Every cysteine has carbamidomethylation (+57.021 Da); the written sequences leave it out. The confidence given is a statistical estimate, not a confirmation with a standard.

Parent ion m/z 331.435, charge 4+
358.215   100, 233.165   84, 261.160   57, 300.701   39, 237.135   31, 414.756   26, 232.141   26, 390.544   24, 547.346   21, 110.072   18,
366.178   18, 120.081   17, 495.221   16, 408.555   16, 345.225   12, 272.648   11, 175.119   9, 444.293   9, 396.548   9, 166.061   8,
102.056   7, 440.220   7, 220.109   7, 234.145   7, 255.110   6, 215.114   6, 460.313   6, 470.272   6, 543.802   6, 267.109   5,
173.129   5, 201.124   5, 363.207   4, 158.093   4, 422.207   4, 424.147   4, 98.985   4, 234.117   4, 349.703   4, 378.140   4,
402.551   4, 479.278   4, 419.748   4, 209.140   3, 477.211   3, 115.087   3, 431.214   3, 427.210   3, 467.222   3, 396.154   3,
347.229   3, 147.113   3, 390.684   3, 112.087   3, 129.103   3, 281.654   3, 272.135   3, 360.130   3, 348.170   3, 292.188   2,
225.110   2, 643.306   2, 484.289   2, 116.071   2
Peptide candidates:
1. VHEEIDRVIGR (low)
2. VHEELDRVIGR (low)
Peaks accounted for for the first candidate:
- imm(E), 102.06
- imm(H), 110.07
- imm(R-NH3), 112.09
- y1-NH3, 158.09
- y1, 175.12
- a2, 209.14
- y2-NH3, 215.11
- y2, 232.14
- b2, 237.14
- int(HE), 267.11
- int(DR), 272.14
- y5-NH3^2, 292.19
- y5^2, 300.70
- y3, 345.23
- b3-H2O, 348.17
- y6-NH3^2, 349.70
- y6^2, 358.22
- b3, 366.18
- int(HEE-H2O), 378.14
- int(HEE), 396.15
- y10^3, 408.56
- y7^2, 414.76
- b7-H2O^2, 431.21
- b7^2, 440.22
- y4, 444.29
- a4, 467.22
- y8-H2O^2, 470.27
- b4-H2O, 477.21
- y8^2, 479.28
- int(IDRV), 484.29
- b4, 495.22
- y9^2, 543.80

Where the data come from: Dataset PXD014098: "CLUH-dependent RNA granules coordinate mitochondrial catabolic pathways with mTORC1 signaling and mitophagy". The sample material stems from Mus musculus. Recorded for this sample: material: primary hepatocytes; genotype: liver-specific Cluh knockout. Enzyme: trypsin. The mass spectrometer used was Q Exactive, with HCD as the fragmentation method.